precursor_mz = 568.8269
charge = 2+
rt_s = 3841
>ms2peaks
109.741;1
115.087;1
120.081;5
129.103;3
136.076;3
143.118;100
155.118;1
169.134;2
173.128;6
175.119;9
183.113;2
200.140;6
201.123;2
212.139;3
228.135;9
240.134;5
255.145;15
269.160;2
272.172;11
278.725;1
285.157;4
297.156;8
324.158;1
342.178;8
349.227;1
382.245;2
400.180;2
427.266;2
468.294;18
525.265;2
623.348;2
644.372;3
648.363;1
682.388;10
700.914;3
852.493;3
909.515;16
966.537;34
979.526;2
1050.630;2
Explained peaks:
175.119	y1
272.172	y2
468.294	y4
682.388	y6
852.493	y8
909.515	y9
966.537	y10
228.135	b2
285.157	b3
342.178	b4
255.145	y2-NH3
143.118	a1
200.140	a2
Possible peptides:
1. (cam)-IGGGIDVPVPR, 85%
Precursor error: +3.8 ppm
Matched intensity: 78%
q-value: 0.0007
Protein: Far upstream element-binding protein 2 (KHSRP, Q92945)
Protein's organism: Homo sapiens

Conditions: Organisms in this study: Escherichia coli and Homo sapiens. Experimental condition: strain: HEK-293; material: cells; method: Q Exactive, data-dependent HCD, unlabeled. Digested with trypsin. Fragmentation method: HCD.